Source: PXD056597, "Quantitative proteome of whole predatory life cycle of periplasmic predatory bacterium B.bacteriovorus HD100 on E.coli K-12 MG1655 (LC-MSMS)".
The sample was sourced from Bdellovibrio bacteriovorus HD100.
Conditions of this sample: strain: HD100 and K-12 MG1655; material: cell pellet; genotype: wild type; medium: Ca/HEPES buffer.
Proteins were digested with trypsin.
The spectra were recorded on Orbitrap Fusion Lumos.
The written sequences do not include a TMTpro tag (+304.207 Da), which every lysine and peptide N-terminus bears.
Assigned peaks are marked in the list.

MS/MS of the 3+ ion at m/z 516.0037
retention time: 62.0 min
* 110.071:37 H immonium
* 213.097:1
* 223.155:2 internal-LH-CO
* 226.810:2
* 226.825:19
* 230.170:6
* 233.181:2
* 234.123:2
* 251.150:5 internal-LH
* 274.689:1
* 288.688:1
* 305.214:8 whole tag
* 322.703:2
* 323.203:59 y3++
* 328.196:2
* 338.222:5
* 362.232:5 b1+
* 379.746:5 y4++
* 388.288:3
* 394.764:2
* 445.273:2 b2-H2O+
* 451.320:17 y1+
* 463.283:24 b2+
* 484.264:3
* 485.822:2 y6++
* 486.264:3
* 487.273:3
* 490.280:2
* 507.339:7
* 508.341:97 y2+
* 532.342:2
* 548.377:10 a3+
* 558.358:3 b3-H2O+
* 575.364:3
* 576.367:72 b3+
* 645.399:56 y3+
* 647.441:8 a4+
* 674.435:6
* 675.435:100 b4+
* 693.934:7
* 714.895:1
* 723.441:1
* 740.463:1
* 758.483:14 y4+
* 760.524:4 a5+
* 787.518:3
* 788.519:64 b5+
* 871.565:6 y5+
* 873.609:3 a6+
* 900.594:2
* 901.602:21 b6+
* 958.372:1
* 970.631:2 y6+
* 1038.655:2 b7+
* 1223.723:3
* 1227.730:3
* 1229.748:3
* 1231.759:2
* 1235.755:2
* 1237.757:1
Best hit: GTIVLLHGK
Match confidence: 99%
Calculated monoisotopic mass: 1544.9899 Da | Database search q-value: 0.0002 | Source protein: Probable hydrolytic enzyme (Bd0873, Q6MPI1) | Protein positions: 74-82 | Taxon: Bdellovibrio bacteriovorus | Residues whose order the peaks leave open: none